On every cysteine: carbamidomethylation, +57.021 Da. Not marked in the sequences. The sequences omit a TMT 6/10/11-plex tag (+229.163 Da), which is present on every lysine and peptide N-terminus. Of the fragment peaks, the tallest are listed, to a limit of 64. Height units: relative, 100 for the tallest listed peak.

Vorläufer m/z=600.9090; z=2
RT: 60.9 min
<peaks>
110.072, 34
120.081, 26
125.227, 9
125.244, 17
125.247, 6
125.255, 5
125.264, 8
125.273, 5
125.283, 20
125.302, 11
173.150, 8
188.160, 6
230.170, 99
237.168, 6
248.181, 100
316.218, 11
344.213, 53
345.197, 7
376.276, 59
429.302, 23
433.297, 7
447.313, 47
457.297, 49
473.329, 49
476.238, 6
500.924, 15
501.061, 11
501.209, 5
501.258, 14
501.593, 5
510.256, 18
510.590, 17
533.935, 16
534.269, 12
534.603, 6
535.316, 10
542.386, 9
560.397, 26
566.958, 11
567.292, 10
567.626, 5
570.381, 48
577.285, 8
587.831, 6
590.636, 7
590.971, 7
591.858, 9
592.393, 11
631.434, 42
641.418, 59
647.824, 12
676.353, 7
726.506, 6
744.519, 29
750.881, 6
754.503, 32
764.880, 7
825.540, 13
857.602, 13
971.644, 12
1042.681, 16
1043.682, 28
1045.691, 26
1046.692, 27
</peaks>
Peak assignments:
230.170,tag ion
316.218,y_4++
344.213,b_1
376.276,y_1
429.302,y_6++
447.313,y_2
457.297,b_2
542.386,a_3
560.397,y_3
570.381,b_3
592.393,prec-NH3++
631.434,y_4
641.418,b_4
726.506,a_5
744.519,y_5
754.503,b_5
825.540,b_6
857.602,y_6
Leading candidate: NLLAIAK (confident, 99%)
PTMs: only the fixed ones | Chemical formula: C50[13C]8H103N11[15N]2O13 | Precursor error: +2.3 ppm | Cleavages seen: 6 of 6 | Species: Gadus morhua

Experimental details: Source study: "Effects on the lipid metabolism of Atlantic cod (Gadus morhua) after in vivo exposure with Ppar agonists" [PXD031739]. In terms of species, the sample is from Gadus morhua. Experimental condition: material: liver. Enzyme: trypsin. MS2 spectra: HCD, acquired on Q Exactive.